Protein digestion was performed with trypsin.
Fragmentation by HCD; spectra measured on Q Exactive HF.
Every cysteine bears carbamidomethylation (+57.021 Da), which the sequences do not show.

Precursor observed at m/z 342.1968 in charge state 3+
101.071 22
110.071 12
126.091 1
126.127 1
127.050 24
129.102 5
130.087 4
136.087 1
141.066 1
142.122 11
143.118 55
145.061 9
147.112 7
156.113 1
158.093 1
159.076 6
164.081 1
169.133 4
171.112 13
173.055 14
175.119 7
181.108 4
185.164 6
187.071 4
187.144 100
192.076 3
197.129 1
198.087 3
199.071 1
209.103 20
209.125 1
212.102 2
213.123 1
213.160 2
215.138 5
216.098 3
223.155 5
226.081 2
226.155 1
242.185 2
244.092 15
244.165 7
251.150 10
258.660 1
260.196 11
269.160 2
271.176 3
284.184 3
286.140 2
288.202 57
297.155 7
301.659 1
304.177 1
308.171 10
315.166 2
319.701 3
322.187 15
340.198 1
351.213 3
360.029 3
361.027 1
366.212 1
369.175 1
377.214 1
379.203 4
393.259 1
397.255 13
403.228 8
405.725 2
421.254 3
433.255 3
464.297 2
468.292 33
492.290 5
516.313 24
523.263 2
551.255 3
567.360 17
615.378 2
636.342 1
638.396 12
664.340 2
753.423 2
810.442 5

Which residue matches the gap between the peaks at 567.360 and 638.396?
Spacing 71.036 -> alanine (A), residue mass 71.037.

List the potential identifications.
TIGDAVAHLK [0.99]

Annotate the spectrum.
ion	m/z
imm. H	110.071
y1-18	129.102
y1-17	130.087
y1	147.112
a2	187.144
b2-18	197.129
b2	215.138
y2-18	242.185
internal GDA	244.092
a3	244.165
y2	260.196
y5^2+	284.184
internal IGD	286.140
internal VAH	308.171
y6^2+	319.701
internal AHL	322.187
b4-18	369.175
y7^2+	377.214
y3	397.255
y8^2+	405.725
internal VAHL	421.254
y4	468.292
y5	567.360
y6	638.396
y7	753.423
y8	810.442

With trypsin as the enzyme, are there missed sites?
None were missed.

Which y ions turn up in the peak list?
y1, y2, y3, y4, y5, y6, y7 and y8.